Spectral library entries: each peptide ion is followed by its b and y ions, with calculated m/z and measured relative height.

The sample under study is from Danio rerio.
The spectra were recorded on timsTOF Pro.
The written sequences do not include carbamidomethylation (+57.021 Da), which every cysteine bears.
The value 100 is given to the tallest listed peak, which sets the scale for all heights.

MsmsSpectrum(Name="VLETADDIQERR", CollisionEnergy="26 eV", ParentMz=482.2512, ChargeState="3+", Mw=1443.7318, data={294.66: (26, "y4++"), 331.22: (50, "y2"), 342.20: (33, "b3"), 351.21: (36, "y5++"), 408.72: (100, "y6++"), 466.23: (47, "y7++"), 501.75: (19, "y8++"), 552.28: (40, "y9++"), 588.32: (21, "y4"), 616.80: (41, "y10++"), 673.34: (75, "y11++"), 816.43: (9, "y6"), 931.46: (18, "y7"), 985.48: (23, "b9")})

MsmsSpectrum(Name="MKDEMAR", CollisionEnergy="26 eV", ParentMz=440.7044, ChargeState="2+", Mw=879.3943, data={260.14: (63, "b2"), 375.17: (30, "b3"), 377.20: (48, "y3"), 506.24: (45, "y4"), 621.27: (100, "y5"), 749.36: (45, "y6")})

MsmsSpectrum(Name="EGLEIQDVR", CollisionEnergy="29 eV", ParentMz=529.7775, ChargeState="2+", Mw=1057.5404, data={187.07: (41, "b2"), 274.19: (100, "y2"), 300.16: (32, "b3"), 389.21: (16, "y3"), 517.27: (83, "y4"), 542.28: (20, "b5"), 630.36: (96, "y5"), 759.40: (27, "y6"), 872.48: (30, "y7"), 929.51: (34, "y8")})

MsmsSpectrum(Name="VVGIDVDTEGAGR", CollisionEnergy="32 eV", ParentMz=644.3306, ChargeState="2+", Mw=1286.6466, data={232.14: (35, "y2"), 256.17: (55, "b3"), 360.20: (55, "y4"), 369.25: (35, "b4"), 484.28: (41, "b5"), 489.24: (22, "y5"), 583.34: (18, "b6"), 590.29: (38, "y6"), 698.37: (17, "b7"), 705.32: (90, "y7"), 804.38: (63, "y8"), 919.41: (100, "y9"), 1032.50: (45, "y10"), 1089.52: (60, "y11"), 1188.59: (6, "y12")})